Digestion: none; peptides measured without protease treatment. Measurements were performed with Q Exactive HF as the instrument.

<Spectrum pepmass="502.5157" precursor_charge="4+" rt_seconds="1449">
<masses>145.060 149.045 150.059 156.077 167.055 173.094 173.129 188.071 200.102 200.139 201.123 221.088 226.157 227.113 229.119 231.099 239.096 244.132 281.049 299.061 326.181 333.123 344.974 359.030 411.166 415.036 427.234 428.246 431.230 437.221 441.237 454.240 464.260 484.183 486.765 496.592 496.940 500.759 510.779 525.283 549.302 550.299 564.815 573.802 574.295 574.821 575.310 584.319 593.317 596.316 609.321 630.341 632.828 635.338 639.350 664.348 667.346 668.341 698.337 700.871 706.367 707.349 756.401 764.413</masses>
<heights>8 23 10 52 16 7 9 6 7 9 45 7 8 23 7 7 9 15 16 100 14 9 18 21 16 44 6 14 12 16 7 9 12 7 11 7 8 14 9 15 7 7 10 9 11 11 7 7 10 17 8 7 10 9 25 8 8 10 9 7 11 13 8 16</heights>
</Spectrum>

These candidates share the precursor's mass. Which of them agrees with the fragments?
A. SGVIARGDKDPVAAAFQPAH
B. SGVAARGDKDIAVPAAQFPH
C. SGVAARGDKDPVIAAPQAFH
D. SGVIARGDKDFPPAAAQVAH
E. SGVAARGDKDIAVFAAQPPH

The answer is SGVIARGDKDFPPAAAQVAH, option D.

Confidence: confident
Fragment assignments: 145.060 b2 | 156.077 y1 | 227.113 y2 | 244.132 b3 | 326.181 y3 | 428.246 b5 | 431.230 y9(2+) | 437.221 y4-17 | 454.240 y4 | 525.283 y5 | 573.802 b11(2+) | 596.316 y6 | 667.346 y7 | 706.367 b14(2+) | 756.401 b8 | 764.413 y8